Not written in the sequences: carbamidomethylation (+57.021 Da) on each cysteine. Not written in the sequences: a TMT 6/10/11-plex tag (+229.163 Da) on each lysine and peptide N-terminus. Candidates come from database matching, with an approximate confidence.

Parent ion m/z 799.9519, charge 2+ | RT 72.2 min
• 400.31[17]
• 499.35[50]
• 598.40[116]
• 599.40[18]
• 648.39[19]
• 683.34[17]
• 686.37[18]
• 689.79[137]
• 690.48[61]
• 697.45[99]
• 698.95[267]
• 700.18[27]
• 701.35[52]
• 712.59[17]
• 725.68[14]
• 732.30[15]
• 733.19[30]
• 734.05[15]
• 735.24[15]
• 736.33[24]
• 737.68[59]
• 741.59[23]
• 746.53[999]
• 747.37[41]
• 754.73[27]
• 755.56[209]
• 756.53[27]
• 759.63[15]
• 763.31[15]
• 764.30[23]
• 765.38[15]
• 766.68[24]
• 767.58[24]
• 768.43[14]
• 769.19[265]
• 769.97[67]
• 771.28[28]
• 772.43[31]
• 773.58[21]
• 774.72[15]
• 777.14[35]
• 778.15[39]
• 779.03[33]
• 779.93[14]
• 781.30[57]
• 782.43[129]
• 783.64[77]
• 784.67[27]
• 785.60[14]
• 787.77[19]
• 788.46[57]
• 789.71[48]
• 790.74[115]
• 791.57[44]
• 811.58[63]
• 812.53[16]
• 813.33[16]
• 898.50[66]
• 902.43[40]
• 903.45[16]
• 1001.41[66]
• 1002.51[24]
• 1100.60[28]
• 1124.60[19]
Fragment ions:
499.35 b3
598.40 b4
599.40 b4 13C
697.45 b5
701.35 y7
771.28 y8-NH3
788.46 y8
790.74 precursor-H2O²⁺
811.58 b6
812.53 b6 13C
898.50 b7
902.43 y9
903.45 y9 13C
1001.41 y10
1002.51 y10 13C
1100.60 y11
Likeliest peptide: GIVVVNSPEGNTIA
Assignment confidence: 0.99
PTMs: only the fixed ones
Formula: C67[13C]4H120N17[15N]O23
Calculated monoisotopic mass: 1597.8878 Da
Share of listed intensity explained: 21%
Bonds covered: 5 of 13
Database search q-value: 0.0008
Protein match: D-3-phosphoglycerate dehydrogenase (Synpcc7942_1501, Q31N38)
Protein positions: 103-116
Species: Synechococcus elongatus
Observed mass: 1597.889 Da
Peptide ends: one end was not made by the enzyme

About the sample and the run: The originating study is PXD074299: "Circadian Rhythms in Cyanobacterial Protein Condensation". In terms of species, the sample is from Synechococcus elongatus PCC 7942 = FACHB-805. Sample conditions: strain: PCC 7942; time: dawn; extract: soluble supernatant fraction. The proteins underwent trypsin digestion. Spectra from Orbitrap Fusion Lumos, fragmentation method CID. Fragment masses are of low resolution, good to about 0.5 m/z.